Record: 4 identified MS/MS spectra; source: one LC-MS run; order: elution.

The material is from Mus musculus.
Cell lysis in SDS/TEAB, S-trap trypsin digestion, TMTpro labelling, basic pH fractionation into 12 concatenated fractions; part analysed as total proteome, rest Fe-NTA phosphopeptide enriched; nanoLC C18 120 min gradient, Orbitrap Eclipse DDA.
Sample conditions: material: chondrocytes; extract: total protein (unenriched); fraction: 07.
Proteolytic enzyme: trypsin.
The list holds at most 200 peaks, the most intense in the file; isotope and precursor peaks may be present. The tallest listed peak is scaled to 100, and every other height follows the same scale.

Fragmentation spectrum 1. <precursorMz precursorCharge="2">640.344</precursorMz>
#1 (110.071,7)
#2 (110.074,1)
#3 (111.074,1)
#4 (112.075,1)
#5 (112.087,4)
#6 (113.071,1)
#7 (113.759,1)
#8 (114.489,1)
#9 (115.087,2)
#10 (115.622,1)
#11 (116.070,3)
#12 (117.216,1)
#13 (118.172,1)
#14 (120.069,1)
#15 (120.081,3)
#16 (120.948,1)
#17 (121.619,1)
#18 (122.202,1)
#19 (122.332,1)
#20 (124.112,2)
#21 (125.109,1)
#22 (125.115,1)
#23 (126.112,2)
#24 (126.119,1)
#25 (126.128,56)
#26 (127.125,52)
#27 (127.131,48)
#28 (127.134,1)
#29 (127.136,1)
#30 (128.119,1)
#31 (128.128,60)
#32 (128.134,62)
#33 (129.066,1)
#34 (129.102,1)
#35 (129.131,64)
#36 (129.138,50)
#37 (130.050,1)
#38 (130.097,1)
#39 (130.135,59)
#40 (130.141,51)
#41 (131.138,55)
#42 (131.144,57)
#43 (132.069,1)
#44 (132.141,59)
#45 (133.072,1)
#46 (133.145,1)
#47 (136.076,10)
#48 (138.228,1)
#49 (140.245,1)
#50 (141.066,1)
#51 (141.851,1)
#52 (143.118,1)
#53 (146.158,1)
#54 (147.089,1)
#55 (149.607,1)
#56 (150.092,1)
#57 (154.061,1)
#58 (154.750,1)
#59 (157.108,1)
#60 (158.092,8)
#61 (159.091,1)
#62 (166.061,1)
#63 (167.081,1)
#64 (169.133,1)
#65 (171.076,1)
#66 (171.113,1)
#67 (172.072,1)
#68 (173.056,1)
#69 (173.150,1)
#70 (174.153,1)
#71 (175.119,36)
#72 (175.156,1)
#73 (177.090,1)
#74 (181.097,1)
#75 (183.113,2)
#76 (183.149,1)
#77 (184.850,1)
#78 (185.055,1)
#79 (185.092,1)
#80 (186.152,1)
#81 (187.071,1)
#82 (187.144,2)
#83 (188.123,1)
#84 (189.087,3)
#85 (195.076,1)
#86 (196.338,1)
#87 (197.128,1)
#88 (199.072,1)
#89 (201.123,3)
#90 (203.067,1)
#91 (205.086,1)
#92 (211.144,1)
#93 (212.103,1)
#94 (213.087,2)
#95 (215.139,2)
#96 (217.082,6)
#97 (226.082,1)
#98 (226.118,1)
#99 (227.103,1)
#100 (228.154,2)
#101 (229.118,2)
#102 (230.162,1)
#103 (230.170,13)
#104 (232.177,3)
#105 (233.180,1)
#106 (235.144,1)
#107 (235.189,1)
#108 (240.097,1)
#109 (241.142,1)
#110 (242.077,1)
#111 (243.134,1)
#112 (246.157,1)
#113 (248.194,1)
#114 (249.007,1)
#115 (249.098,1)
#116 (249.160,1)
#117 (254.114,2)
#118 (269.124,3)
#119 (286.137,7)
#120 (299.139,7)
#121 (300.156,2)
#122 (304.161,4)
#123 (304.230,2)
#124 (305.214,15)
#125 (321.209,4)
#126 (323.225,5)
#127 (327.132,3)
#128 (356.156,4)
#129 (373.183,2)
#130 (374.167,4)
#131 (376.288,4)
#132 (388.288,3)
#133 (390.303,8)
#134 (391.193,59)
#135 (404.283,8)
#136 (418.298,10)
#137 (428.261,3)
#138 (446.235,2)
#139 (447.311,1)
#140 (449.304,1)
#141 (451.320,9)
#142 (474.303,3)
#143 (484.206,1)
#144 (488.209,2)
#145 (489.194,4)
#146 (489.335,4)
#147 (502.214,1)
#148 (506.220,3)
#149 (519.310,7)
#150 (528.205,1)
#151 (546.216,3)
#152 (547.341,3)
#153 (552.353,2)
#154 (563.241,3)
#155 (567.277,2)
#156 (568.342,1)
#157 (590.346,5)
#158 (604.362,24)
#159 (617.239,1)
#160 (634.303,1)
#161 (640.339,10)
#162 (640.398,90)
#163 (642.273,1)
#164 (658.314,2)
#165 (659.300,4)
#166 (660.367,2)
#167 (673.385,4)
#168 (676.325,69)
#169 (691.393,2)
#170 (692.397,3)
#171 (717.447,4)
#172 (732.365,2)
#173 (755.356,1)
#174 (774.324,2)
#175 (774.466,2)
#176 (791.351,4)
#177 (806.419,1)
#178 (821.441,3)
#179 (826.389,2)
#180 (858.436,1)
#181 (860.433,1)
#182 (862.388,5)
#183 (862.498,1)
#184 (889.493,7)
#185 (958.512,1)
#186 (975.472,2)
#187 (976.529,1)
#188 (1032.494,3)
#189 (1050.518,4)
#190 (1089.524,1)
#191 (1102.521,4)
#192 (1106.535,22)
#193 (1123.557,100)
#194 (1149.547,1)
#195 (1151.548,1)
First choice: (tmtpro)-LADLGDSER, 99%
Modified residues: a TMTpro tag on the N-terminus; Molecular formula: C47[13C]7H91N13[15N]2O20; Bonds covered: 8 of 8; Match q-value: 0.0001; Protein's organism: Mus musculus; Order taken from the database: none
Peak identities:
* 112.087 = immonium R-NH3
* 126.119 = reporter
* 126.128 = reporter
* 127.125 = reporter
* 127.131 = reporter
* 127.134 = reporter
* 127.136 = reporter
* 128.128 = reporter
* 128.134 = reporter
* 129.131 = reporter
* 129.138 = reporter
* 130.135 = reporter
* 130.141 = reporter
* 131.138 = reporter
* 131.144 = reporter
* 132.141 = reporter
* 133.145 = reporter
* 143.118 = int LG-CO
* 157.108 = y1-H2O
* 158.092 = y1-NH3
* 171.113 = int LG
* 173.056 = int GD
* 175.119 = y1
* 185.055 = int DS-H2O
* 187.071 = int AD
* 189.087 = int SE-CO
* 199.072 = int SE-H2O
* 201.123 = int DL-CO
* 203.067 = int DS
* 217.082 = int SE
* 229.118 = int DL
* 300.156 = int ADL
* 304.161 = y2
* 305.214 = tag ion
* 373.183 = y3-H2O
* 374.167 = y3-NH3
* 390.303 = a1
* 391.193 = y3
* 418.298 = b1
* 488.209 = y4-H2O
* 489.194 = y4-NH3
* 489.335 = b2
* 506.220 = y4
* 546.216 = y5-NH3
* 563.241 = y5
* 604.362 = b3
* 640.339 = parent++
* 658.314 = y6-H2O
* 659.300 = y6-NH3
* 676.325 = y6
* 717.447 = b4
* 774.324 = y7-NH3
* 774.466 = b5
* 791.351 = y7
* 862.388 = y8
* 889.493 = b6
* 958.512 = b7-H2O
* 976.529 = b7

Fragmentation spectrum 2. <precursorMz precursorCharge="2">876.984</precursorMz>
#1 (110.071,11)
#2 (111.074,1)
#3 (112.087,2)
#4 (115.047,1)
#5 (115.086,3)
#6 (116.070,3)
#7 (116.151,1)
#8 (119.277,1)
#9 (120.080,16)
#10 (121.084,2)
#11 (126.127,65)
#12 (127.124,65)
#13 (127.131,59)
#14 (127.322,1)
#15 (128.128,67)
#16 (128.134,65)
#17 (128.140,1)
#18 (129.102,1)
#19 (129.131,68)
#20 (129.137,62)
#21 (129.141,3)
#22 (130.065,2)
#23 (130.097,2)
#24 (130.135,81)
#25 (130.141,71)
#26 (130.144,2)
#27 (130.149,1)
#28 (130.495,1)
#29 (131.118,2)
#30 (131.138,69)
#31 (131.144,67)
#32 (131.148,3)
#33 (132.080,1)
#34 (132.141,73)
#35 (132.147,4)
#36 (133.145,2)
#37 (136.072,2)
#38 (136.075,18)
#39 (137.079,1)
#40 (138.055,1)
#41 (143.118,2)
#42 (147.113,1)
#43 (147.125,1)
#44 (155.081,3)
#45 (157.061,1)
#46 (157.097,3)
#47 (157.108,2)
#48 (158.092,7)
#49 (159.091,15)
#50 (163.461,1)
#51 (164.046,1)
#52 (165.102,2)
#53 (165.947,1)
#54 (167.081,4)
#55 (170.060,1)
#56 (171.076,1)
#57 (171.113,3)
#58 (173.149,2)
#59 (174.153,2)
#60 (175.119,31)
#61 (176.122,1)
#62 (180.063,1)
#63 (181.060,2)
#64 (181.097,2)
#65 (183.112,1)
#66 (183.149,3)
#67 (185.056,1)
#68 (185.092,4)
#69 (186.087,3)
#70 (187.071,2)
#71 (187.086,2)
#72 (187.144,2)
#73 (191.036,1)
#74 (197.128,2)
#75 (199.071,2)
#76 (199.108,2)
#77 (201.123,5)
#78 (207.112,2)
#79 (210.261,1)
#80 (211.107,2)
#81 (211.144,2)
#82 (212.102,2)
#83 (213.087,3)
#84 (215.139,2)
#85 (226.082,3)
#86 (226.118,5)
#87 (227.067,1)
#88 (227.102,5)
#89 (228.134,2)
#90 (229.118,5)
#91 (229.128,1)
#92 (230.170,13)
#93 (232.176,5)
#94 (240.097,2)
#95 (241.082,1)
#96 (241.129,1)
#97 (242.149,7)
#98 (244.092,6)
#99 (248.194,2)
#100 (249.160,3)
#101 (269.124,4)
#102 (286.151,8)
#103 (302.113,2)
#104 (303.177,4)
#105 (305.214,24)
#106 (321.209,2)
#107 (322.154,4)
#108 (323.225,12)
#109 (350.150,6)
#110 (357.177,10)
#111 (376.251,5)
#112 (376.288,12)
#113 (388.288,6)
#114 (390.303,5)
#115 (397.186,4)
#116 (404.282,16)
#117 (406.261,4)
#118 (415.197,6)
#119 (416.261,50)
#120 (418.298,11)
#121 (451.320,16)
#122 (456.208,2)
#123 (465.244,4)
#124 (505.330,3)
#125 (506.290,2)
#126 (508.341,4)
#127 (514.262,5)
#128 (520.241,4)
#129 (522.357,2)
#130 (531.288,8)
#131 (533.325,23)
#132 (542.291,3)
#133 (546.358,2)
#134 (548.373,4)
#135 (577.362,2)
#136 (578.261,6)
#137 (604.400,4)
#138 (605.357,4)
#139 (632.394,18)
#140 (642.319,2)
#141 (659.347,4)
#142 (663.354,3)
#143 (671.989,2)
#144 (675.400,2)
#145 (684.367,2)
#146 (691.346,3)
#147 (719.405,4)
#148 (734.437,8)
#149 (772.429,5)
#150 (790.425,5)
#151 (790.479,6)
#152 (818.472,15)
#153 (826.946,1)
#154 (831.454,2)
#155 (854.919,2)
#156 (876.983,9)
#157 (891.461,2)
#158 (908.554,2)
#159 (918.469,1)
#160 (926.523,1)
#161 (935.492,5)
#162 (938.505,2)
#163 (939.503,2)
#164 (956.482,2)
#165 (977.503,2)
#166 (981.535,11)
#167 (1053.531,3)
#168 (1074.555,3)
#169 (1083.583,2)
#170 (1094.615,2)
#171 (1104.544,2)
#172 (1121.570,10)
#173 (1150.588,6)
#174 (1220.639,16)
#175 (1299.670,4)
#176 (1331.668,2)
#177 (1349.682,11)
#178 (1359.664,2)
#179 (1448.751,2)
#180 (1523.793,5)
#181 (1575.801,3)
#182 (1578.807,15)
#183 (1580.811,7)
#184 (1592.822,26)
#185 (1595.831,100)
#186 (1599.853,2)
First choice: (tmtpro)-VEVWYIQDLQR, 99%
Modified residues: a TMTpro tag on the N-terminus; Molecular formula: C75[13C]7H126N18[15N]2O22; Bonds covered: 10 of 10; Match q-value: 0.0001; Protein's organism: Mus musculus; Order taken from the database: none
Peak identities:
* 112.087 = immonium R-NH3
* 126.127 = reporter
* 127.124 = reporter
* 127.131 = reporter
* 128.128 = reporter
* 128.134 = reporter
* 128.140 = reporter
* 129.131 = reporter
* 129.137 = reporter
* 129.141 = reporter
* 130.135 = reporter
* 130.141 = reporter
* 130.144 = reporter
* 130.149 = reporter
* 131.138 = reporter
* 131.144 = reporter
* 131.148 = reporter
* 132.141 = reporter
* 132.147 = reporter
* 133.145 = reporter
* 136.075 = immonium Y
* 137.079 = immonium Y iso1
* 157.108 = y1-H2O
* 158.092 = y1-NH3
* 159.091 = immonium W
* 175.119 = y1
* 176.122 = y1 iso1
* 286.151 = y2-NH3
* 303.177 = y2
* 305.214 = tag ion
* 357.177 = int IQD
* 376.288 = a1
* 397.186 = int EVW-H2O
* 404.282 = b1
* 415.197 = int EVW
* 416.261 = y3
* 505.330 = a2
* 514.262 = y4-NH3
* 520.241 = int YIQD
* 531.288 = y4
* 533.325 = b2
* 578.261 = int EVWY
* 604.400 = a3
* 632.394 = b3
* 642.319 = y5-NH3
* 659.347 = y5
* 772.429 = y6
* 790.479 = a4
* 818.472 = b4
* 876.983 = parent++
* 918.469 = y7-NH3
* 935.492 = y7
* 981.535 = b5
* 1094.615 = b6
* 1104.544 = y8-NH3
* 1121.570 = y8
* 1220.639 = y9
* 1331.668 = y10-H2O
* 1349.682 = y10

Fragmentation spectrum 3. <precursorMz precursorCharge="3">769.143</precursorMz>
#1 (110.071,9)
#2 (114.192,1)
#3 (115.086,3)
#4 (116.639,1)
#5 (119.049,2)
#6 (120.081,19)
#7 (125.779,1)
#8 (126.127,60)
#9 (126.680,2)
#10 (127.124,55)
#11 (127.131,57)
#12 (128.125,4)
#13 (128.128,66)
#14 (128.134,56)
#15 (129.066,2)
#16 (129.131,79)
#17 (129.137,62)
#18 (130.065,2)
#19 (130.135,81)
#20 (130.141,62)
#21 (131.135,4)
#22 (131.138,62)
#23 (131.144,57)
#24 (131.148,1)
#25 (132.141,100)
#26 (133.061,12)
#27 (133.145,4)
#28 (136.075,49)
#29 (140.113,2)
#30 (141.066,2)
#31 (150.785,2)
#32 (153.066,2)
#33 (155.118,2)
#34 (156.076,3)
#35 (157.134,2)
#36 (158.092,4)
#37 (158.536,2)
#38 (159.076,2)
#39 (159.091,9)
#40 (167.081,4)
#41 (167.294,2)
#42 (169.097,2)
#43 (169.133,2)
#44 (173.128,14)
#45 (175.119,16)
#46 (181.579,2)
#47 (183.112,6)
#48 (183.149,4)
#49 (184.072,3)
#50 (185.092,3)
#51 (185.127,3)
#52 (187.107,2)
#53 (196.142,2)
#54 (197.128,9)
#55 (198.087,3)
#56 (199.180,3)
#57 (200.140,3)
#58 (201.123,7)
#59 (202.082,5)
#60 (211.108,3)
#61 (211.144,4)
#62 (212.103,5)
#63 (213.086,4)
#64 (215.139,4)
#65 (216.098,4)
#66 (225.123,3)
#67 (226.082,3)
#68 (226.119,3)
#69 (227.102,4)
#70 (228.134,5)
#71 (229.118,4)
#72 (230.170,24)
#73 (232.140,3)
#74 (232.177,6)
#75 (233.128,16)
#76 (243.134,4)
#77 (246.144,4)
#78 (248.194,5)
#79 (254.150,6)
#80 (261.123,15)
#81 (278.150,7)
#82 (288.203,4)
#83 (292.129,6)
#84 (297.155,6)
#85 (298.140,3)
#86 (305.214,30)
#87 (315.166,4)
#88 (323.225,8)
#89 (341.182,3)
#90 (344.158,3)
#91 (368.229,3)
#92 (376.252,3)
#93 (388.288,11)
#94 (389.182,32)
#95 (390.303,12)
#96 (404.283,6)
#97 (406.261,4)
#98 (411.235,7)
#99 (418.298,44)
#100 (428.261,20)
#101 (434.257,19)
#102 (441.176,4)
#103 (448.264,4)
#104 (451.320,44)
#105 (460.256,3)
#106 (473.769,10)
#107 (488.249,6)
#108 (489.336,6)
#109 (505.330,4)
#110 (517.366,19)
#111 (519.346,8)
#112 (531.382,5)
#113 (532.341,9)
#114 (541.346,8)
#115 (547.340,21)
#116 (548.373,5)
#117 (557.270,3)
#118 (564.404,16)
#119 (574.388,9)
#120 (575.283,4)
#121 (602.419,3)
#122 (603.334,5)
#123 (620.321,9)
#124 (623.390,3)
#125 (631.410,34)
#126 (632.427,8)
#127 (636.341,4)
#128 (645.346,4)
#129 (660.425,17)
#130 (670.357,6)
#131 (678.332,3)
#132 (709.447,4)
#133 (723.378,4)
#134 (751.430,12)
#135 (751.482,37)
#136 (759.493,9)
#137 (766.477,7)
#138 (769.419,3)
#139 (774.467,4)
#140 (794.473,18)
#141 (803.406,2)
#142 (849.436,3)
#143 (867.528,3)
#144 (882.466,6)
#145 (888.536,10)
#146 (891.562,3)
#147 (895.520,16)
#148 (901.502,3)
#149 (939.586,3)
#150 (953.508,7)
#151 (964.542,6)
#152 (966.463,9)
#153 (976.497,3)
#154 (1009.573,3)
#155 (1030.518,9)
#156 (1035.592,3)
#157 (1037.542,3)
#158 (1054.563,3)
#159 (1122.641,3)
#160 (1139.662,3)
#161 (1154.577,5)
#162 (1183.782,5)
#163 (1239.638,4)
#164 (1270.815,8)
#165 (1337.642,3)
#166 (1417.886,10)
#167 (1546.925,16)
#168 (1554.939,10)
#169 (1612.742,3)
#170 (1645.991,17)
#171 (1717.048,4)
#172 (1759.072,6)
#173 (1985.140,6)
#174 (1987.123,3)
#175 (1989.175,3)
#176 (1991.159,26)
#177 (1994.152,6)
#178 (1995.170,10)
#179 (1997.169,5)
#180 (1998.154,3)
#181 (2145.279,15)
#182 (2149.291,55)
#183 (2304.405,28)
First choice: (tmtpro)-ELIVEFSK(tmtpro)PLLPVGR, 99%
Modified residues: a TMTpro tag on the N-terminus and a TMTpro tag on K8; Molecular formula: C96[13C]14H183N21[15N]4O27; Bonds covered: 12 of 14; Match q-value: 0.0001; Protein's organism: Mus musculus; Order taken from the database: P9-L10, P12-V13
Peak identities:
* 120.081 = immonium F
* 126.127 = reporter
* 127.124 = reporter
* 127.131 = reporter
* 128.125 = reporter
* 128.128 = reporter
* 128.134 = reporter
* 129.131 = reporter
* 129.137 = reporter
* 130.135 = reporter
* 130.141 = reporter
* 131.135 = reporter
* 131.138 = reporter
* 131.144 = reporter
* 131.148 = reporter
* 132.141 = reporter
* 133.145 = reporter
* 158.092 = y1-NH3
* 175.119 = y1
* 232.140 = y2
* 254.150 = int PVG
* 305.214 = tag ion
* 406.261 = a1
* 411.235 = y4-NH3
* 428.261 = y4
* 434.257 = b1
* 519.346 = a2
* 541.346 = y5
* 547.340 = b2
* 632.427 = a3
* 660.425 = b3
* 709.447 = y10++
* 751.482 = y7
* 759.493 = b4
* 888.536 = b5
* 939.586 = b11++
* 1122.641 = b7
* 1183.782 = y8
* 1270.815 = y9
* 1417.886 = y10
* 1546.925 = y11
* 1554.939 = b8
* 1645.991 = y12
* 1759.072 = y13

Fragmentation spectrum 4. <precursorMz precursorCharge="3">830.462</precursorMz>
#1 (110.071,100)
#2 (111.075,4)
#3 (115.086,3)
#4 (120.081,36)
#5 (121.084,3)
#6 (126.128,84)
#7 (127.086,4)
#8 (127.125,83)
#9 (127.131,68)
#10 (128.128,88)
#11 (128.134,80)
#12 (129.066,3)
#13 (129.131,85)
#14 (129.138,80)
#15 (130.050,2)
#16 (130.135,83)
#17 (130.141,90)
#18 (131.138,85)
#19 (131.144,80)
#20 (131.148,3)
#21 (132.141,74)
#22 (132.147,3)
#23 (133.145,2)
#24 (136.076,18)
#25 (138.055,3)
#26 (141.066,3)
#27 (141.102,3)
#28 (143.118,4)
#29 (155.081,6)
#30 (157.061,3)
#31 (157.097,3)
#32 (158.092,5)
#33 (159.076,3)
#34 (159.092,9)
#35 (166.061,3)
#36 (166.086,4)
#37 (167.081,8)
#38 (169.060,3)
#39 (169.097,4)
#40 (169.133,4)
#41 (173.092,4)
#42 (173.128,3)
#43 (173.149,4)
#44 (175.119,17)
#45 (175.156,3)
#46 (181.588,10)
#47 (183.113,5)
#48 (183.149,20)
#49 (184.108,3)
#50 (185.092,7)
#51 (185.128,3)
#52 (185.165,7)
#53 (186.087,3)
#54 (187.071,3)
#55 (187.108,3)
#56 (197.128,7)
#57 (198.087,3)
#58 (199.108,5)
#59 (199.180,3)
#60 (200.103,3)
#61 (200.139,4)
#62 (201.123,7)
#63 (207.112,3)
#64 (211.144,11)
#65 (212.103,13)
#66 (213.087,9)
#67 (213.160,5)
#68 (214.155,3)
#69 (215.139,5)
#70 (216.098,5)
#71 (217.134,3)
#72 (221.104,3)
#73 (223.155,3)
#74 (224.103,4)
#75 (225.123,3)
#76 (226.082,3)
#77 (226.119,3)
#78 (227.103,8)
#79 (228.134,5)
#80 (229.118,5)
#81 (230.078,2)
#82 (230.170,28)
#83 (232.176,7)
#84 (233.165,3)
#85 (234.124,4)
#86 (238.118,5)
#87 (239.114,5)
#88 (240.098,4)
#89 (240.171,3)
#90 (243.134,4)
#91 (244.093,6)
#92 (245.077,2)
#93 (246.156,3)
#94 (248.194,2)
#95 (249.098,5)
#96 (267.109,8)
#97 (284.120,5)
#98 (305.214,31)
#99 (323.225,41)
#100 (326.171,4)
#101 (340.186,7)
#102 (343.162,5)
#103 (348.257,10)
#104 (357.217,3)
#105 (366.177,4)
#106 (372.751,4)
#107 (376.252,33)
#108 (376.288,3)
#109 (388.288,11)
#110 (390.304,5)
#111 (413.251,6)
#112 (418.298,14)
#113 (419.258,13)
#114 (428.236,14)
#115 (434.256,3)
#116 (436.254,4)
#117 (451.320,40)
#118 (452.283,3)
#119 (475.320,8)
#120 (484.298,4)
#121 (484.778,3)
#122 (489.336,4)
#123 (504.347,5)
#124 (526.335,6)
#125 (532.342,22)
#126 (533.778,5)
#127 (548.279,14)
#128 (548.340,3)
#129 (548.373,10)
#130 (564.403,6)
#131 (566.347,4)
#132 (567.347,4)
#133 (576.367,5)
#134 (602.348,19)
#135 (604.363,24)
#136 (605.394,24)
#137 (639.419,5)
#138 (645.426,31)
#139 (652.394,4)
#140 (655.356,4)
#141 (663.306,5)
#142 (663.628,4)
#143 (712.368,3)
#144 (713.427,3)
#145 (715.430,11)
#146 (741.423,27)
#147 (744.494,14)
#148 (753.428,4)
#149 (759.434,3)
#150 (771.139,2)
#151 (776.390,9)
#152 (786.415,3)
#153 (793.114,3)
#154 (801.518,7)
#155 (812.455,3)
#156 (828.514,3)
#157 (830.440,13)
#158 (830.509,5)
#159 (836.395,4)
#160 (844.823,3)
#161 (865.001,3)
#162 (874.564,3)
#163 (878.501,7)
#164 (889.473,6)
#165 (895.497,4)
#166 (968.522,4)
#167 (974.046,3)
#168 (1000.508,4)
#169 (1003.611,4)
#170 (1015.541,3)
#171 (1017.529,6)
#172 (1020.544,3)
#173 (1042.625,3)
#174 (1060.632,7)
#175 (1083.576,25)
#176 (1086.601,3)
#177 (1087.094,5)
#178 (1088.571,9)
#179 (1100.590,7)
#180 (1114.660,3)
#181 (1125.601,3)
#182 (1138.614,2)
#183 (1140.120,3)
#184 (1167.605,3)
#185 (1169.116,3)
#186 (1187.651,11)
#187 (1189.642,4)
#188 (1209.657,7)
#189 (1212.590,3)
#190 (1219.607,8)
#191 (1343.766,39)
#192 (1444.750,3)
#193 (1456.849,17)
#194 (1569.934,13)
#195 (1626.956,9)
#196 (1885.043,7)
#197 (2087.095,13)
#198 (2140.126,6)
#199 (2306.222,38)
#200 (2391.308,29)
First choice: (tmtpro)-NILVGTTGPIMAQLLDSNTAR, 99%
Modified residues: a TMTpro tag on the N-terminus; Molecular formula: C101[13C]7H186N28[15N]2O34S; Bonds covered: 16 of 20; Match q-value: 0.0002; Protein's organism: Mus musculus; Order taken from the database: P9-I10, S17-T19
Peak identities:
* 126.128 = reporter
* 127.125 = reporter
* 127.131 = reporter
* 128.128 = reporter
* 128.134 = reporter
* 129.131 = reporter
* 129.138 = reporter
* 130.135 = reporter
* 130.141 = reporter
* 131.138 = reporter
* 131.144 = reporter
* 131.148 = reporter
* 132.141 = reporter
* 132.147 = reporter
* 133.145 = reporter
* 158.092 = y1-NH3
* 175.119 = y1
* 246.156 = y2
* 305.214 = tag ion
* 419.258 = b1
* 504.347 = a2
* 532.342 = b2
* 548.279 = y5
* 645.426 = b3
* 663.306 = y6
* 744.494 = b4
* 776.390 = y7
* 801.518 = b5
* 889.473 = y8
* 1000.508 = y9-NH3
* 1003.611 = b7
* 1017.529 = y9
* 1042.625 = b8-H2O
* 1060.632 = b8
* 1088.571 = y10
* 1219.607 = y11